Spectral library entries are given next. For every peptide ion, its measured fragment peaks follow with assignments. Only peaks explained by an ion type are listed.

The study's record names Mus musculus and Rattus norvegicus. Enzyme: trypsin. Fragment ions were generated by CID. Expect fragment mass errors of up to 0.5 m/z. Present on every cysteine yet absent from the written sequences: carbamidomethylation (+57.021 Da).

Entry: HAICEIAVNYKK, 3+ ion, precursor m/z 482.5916
<pre>
306.2   12 [b5²⁺]
361.7   13 [y6²⁺]
418.2   20 [y7²⁺]
552.3   39 [y4]
611.2   100 [b5]
612.2   17 [b5 iso1]
619.4   19 [y10²⁺]
651.4   54 [y5]
654.8   14 [y11²⁺]
722.4   64 [y6]
724.3   31 [b6]
795.4   21 [b7]
</pre>
ID confidence: 99%

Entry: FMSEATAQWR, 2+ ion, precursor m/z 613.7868
<pre>
251.1   19 [a2]
279.0   12 [b2]
361.2   20 [y2]
489.1   26 [y3]
540.5   17 [y9²⁺]
560.3   35 [y4]
661.5   62 [y5]
732.4   47 [y6]
930.5   16 [y8-H2O]
948.5   100 [y8]
</pre>
ID confidence: 99%

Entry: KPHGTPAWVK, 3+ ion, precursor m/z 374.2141
<pre>
129.1   7 [y1-H2O]
147.1   5 [y1]
209.1   9 [b2-NH3]
226.1   20 [b2]
252.4   40 [y4²⁺ or b5-H2O²⁺]
261.2   18 [b5²⁺]
300.7   100 [y5²⁺]
345.4   10 [b7²⁺]
432.3   23 [y3]
439.4   23 [y8-H2O²⁺]
448.3   50 [y8²⁺]
478.9   51 [b9-H2O²⁺]
486.4   6 [y4-NH3]
487.9   62 [b9²⁺]
496.8   8 [y9²⁺]
503.4   25 [y4]
521.3   15 [b5]
600.5   47 [y5]
601.3   7 [y5 iso1]
</pre>
ID confidence: 99%